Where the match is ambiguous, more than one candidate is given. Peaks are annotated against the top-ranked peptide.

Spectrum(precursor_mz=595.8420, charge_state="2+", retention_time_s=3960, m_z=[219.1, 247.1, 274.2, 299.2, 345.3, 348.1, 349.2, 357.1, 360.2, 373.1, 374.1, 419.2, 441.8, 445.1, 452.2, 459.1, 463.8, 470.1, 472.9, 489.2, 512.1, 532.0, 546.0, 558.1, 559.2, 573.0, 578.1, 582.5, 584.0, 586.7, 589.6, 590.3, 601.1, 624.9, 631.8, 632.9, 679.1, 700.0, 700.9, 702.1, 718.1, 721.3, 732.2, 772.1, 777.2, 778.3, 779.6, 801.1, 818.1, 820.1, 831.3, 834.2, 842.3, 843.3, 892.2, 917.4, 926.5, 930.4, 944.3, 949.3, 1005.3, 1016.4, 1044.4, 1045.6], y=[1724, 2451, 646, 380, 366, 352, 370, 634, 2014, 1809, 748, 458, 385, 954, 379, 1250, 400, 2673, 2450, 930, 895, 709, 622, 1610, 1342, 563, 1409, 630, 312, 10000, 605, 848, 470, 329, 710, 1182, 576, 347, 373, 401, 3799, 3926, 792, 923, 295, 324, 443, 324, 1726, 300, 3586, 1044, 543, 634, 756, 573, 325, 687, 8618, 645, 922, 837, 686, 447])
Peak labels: 489.2 [y4], 590.3 [y5], 718.1 [y6], 831.3 [y7], 944.3 [y8], 472.9 [y8++], 247.1 [b2], 360.2 [b3], 601.1 [b5], 930.4 [b8], 1044.4 [b9], 357.1 [y3-NH3], 926.5 [y8-H2O], 219.1 [a2], 445.1 [a4], 1016.4 [a9], 586.7 [prec-H2O++], 1045.6 [b9 M+1]
Proposed sequence: VFLLQTDLNK, 99%
Modifications: none | Chemical formula: C55H91N13O16 | Monoisotopic mass: 1189.6707 Da | Precursor error: -1.0 ppm | Intensity explained: 53% | Neutral mass: 1189.669 Da | Order not fixed by the main ion series: V1-F2, D7-L8

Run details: Proteolytic enzyme: trypsin. The instrument in this experiment was Orbitrap Fusion Lumos; ions were fragmented by CID. Fragment masses are of low resolution, good to about 0.5 m/z.